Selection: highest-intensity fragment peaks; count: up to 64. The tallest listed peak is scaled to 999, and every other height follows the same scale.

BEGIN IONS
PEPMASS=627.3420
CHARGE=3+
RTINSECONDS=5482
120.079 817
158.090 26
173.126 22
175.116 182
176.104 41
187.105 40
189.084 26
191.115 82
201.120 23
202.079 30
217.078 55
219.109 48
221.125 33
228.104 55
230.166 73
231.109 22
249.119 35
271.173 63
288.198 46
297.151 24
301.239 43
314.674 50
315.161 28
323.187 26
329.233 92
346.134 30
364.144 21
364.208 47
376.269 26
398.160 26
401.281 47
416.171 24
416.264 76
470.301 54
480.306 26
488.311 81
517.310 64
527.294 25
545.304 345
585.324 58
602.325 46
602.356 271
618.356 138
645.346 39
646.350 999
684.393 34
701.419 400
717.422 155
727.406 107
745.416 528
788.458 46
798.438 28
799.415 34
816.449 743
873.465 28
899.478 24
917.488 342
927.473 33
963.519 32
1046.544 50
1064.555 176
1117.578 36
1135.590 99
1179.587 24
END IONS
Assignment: [TMT6plex]-VSETVAFTDVNSILR (0.99)
Elemental formula: C80[13C]4H139N20[15N]O27
Mass error: -11.3 ppm
Measured neutral mass: 1879.004 Da
Explained peaks: {"120.079": "immonium F", "158.090": "y1-NH3", "173.126": "TV-CO internal", "175.116": "y1", "189.084": "SE-CO internal", "191.115": "AF-CO internal", "201.120": "TV internal", "202.079": "NS internal", "217.078": "SE internal", "219.109": "AF internal", "221.125": "FT-CO internal", "230.166": "whole tag", "231.109": "FT-H2O internal", "249.119": "FT internal", "271.173": "y2-NH3", "288.198": "y2", "297.151": "NSI-H2O internal", "301.239": "a1", "315.161": "NSI internal", "329.233": "b1", "346.134": "FTD-H2O internal", "364.144": "FTD internal", "401.281": "y3", "416.171": "DVNS internal", "416.264": "b2", "470.301": "y4-H2O", "488.311": "y4", "517.310": "a3", "527.294": "b3-H2O", "545.304": "b3", "585.324": "y5-NH3", "602.356": "y5", "618.356": "a4", "646.350": "b4", "684.393": "y6-NH3", "701.419": "y6", "717.422": "a5", "727.406": "b5-H2O", "745.416": "b5", "798.438": "y7-H2O", "799.415": "y7-NH3", "816.449": "y7", "899.478": "y8-H2O", "917.488": "y8", "963.519": "b7", "1046.544": "y9-H2O", "1064.555": "y9", "1117.578": "y10-H2O", "1135.590": "y10", "1179.587": "b9"}

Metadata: Sample from Mus musculus. Sample details: run type: fraction series; material: striatum; mixed conditions: vehicle + L-dopa and sitagliptin + L-dopa; fraction: fraction 03. Proteins were cut into peptides with trypsin. Setup: Orbitrap Exploris 240, HCD.